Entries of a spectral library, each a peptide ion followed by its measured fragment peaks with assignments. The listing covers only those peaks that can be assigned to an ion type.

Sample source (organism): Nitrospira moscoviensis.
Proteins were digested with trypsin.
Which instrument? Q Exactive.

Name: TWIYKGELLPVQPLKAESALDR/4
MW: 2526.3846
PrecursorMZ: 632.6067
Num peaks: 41
175.120 48 y1
183.150 24 internal LP-CO
197.129 47 internal PV
211.145 13 internal LP
228.136 14 internal VQ
242.187 10 internal LK
243.135 5 internal EL
260.140 85 a2
288.135 83 b2
290.147 7 y2
292.166 17 internal YK
300.154 20 internal GEL
325.188 52 internal PVQ
339.241 10 internal PLK
401.220 18 b3
403.232 7 y3
413.242 6 internal GELL
428.255 12 internal KGEL
445.242 12 y8++
474.270 7 y4
478.230 5 internal YKGE
550.311 27 y10++
561.300 34 y5
605.335 37 y11-H2O++
605.830 47 y11-NH3++
614.342 5 y11++
690.340 21 y6
712.400 42 y13++
761.379 62 y7
768.941 6 y14++
878.437 18 b7
889.475 34 y8
918.516 8 y17++
963.536 5 a8
991.527 24 b8
1002.553 11 y9
1099.614 100 y10
1104.609 7 b9
1210.652 6 y11-NH3
1227.668 7 y11
1423.794 13 y13
Conf.: almost certain, 99%

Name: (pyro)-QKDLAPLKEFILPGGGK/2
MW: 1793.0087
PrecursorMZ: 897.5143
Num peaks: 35
129.103 35 y1-H2O
130.086 4 y1-NH3
141.102 3 internal AP-CO
147.113 9 y1
155.081 6 internal PG
169.097 4 internal AP
183.150 8 internal PL-CO
201.124 6 internal DL-CO
204.135 8 y2
211.144 7 internal PL
212.103 5 internal PGG
222.124 3 b2-H2O
229.118 6 internal DL
240.135 17 b2
261.157 15 y3
269.125 9 internal PGGG
318.178 14 y4
337.151 9 b3-H2O
339.239 9 internal PLK
355.162 20 b3
415.231 100 y5
511.289 18 y6-NH3
528.315 17 y6
539.282 9 b5
615.353 5 internal PLKEF
641.399 4 y7
728.437 11 internal PLKEFI
788.472 4 y8
917.510 4 y9
1045.604 5 y10
1153.631 4 b10
1255.743 26 y12
1266.716 5 b11
1326.781 3 y13
1379.797 11 b12
Conf.: almost certain, 99%

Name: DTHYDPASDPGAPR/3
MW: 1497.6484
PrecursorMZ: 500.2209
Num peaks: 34
110.071 17 imm. H
112.086 2 imm. R-NH3
127.086 2 internal PG-CO
136.075 4 imm. Y
141.102 5 internal PA-CO
155.080 5 internal PG
158.092 3 y1-NH3
169.096 4 internal PA
175.070 2 internal SD-CO
175.118 9 y1
203.065 5 internal SD
226.117 6 internal PGA
239.112 4 internal TH
249.144 71 y5++
255.144 20 y2-NH3
272.170 10 y2
301.127 3 internal HY
316.618 4 b5++
336.129 7 b3-H2O
343.207 7 y3
354.139 22 b3
365.144 7 b6++
371.154 4 internal DPAS
400.228 54 y4
416.154 12 internal HYD
480.256 4 y5-NH3
489.208 4 a4
497.280 100 y5
517.201 12 b4
614.216 9 b5-H2O
632.227 47 b5
699.337 4 y7
729.281 8 b6
800.312 4 b7
Conf.: almost certain, 99%